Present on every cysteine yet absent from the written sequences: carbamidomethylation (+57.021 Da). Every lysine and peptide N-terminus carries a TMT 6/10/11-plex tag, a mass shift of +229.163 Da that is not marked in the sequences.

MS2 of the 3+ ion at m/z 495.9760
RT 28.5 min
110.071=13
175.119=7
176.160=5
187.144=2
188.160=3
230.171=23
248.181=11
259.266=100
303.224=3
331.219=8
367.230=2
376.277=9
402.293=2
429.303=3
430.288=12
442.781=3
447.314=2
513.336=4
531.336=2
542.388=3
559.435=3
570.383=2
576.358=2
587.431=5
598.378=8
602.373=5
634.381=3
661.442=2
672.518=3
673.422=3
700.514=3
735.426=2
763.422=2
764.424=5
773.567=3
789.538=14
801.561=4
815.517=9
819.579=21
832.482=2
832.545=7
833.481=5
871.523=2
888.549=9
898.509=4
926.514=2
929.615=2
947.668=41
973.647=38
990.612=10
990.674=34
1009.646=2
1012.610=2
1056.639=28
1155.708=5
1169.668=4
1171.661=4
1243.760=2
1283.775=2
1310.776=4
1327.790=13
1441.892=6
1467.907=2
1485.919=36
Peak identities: 175.119 (y1), 888.549 (y6), 1056.639 (y8), 1155.708 (y9), 331.219 (b1), 430.288 (b2), 598.378 (b4), 673.422 (y4-NH3), 871.523 (y6-NH3), 303.224 (a1), 402.293 (a2), 570.383 (a4), 1485.919 (precursor), 230.171 (cleaved tag)
Match: TVPAPTTGKR, probability 0.90
Mods: only the fixed ones | Chemical formula: C60[13C]8H118N16[15N]2O18 | Calculated monoisotopic mass: 1484.9081 Da | Explained intensity: 25% | Cleavages seen: 4 of 9 | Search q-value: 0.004 | From protein: Succinate-semialdehyde dehydrogenase [NADP(+)] (gabD, P94428) | Species: Bacillus subtilis | Precursor neutral mass: 1484.906 Da | Order not shown by the fragments: P3-A4, P5-K9

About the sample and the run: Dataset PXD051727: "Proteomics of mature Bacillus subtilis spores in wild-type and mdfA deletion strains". Taxonomy: Bacillus subtilis PY79. Experimental condition: strain: PY79; material: mature spores; extract: high pH reversed-phase peptide fraction; fraction: 6. Enzyme used for proteolysis: trypsin. Measured on Orbitrap Fusion.